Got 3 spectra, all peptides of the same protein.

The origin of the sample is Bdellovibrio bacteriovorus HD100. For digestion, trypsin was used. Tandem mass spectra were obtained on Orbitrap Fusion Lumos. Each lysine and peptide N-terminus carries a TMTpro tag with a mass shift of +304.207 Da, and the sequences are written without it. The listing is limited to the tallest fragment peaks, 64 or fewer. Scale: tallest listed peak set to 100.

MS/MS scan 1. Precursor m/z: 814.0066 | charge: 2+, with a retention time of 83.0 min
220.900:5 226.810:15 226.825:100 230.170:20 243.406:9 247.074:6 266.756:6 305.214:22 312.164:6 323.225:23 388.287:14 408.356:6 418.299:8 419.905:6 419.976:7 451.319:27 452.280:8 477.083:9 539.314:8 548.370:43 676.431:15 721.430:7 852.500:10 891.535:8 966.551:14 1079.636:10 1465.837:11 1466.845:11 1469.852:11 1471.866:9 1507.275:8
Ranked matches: {"FSLTVNLPK": 0.99}
Interpreted peaks: y2+ 548.370 | y1+ 451.319 | whole tag 305.214 | b6+ 966.551 | b7+ 1079.636 | b2+ 539.314 | b1+ 452.280

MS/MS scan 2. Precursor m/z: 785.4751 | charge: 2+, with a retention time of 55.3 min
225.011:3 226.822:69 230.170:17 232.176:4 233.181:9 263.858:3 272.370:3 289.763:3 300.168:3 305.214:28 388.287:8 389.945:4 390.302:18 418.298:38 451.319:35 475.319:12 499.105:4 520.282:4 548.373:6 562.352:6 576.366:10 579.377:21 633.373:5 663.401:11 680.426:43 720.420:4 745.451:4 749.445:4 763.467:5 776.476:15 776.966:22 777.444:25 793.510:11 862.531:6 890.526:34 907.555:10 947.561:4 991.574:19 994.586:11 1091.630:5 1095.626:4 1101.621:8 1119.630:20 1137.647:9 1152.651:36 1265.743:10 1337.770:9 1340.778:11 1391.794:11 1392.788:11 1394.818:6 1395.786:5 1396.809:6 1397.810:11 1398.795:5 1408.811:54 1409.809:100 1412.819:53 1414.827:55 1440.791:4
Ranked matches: {"LGTSNLTQK": 0.99}
Interpreted peaks: y3+ 680.426 | b1+ 418.298 | y8+ 1152.651 | y1+ 451.319 | b6+ 890.526 | whole tag 305.214 | b5+ 777.444 | parent-NH3++ 776.966 | y2+ 579.377 | b8+ 1119.630 | b7+ 991.574 | a1+ 390.302 | parent-H2O++ 776.476 | b2+ 475.319 | y6+ 994.586 | b4+ 663.401 | y4+ 793.510 | b3+ 576.366 | y5+ 907.555 | b8-H2O+ 1101.621 | a6+ 862.531 | a3+ 548.373 | y2-NH3+ 562.352 | a8+ 1091.630 | a5+ 749.445 | y7+ 1095.626

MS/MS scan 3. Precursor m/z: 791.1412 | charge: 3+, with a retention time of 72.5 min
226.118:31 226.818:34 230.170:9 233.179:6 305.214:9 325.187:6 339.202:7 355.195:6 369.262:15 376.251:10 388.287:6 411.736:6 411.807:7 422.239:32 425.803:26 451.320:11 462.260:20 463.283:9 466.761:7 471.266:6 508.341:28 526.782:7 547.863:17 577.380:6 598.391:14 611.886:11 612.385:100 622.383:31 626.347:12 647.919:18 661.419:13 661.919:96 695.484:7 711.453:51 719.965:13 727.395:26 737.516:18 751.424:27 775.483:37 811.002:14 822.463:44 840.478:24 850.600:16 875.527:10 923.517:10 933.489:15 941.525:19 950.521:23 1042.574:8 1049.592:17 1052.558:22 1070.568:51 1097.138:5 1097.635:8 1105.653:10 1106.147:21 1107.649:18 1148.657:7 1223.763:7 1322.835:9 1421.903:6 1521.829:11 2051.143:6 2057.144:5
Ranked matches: {"KLPFEVVQAENGK": 0.99}
Interpreted peaks: b5++ 612.385 | b6++ 661.919 | b7++ 711.453 | y5+ 822.463 | b8++ 775.483 | y3+ 622.383 | y2+ 508.341 | y4+ 751.424 | b2++ 425.803 | y6+ 950.521 | b1+ 737.516 | b4++ 547.863 | y7+ 1049.592 | b2+ 850.600 | y6-NH3+ 933.489 | b1++ 369.262 | b9++ 811.002 | y11+ 1521.829 | y1+ 451.320 | b10++ 875.527 | b6+ 1322.835 | whole tag 305.214 | b5+ 1223.763 | y8+ 1148.657 | y6-H2O++ 466.761 | y5++ 411.736 | b7+ 1421.903

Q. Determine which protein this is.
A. Sensory/regulatory protein RpfC (Bd0596, Q6MQ84).

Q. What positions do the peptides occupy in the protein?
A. LGTSNLTQK (350-358), FSLTVNLPK (625-633), KLPFEVVQAENGK (809-821).

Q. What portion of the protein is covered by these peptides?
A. The protein has 909 residues and they cover 31 of them (3%).